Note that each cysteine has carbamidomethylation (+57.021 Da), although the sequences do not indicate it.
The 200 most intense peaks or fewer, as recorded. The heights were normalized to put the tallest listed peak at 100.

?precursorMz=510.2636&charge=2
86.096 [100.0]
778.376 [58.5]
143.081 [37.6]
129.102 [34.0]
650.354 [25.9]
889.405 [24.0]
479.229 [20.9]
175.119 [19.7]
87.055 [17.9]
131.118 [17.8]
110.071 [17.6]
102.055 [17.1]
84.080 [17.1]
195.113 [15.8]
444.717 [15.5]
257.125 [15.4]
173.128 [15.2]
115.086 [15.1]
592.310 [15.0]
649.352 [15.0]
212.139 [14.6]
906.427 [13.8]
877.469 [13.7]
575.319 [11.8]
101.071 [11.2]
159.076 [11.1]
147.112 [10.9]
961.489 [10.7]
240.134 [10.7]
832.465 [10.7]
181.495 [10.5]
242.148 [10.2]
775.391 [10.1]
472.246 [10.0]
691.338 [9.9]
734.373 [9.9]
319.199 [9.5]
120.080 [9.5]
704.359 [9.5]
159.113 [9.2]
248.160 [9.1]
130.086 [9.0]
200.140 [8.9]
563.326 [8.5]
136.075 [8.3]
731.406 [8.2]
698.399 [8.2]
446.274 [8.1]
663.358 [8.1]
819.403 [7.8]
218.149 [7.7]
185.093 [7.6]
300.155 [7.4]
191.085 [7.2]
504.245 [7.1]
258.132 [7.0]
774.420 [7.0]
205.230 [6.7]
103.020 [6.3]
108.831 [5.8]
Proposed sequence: IQDALCATK (0.99)
PTMs: only the fixed ones; Molecular formula: C42H74N12O15S; Theoretical neutral mass: 1018.5117 Da; Precursor error: +0.9 ppm; Matched intensity: 42%; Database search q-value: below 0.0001
Identified fragments: 86.096 [imm. L/I], 778.376 [y7], 129.102 [y1-H2O], 889.405 [y8-NH3], 479.229 [y4], 84.080 [imm. K-NH3], 444.717 [y8-H2O^2+], 592.310 [y5], 906.427 [y8], 101.071 [imm. Q], 147.112 [y1], 242.148 [b2], 319.199 [y3], 248.160 [y2], 130.086 [y1-NH3], 663.358 [y6], 300.155 [internal-DAL]

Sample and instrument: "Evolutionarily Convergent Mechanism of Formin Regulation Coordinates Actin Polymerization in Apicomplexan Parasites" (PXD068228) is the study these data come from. The sample under study is from Toxoplasma gondii ME49. Recorded for this sample: strain: ME49; extract: in-gel tryptic digest. Proteolysis: trypsin. MS used: Orbitrap Eclipse.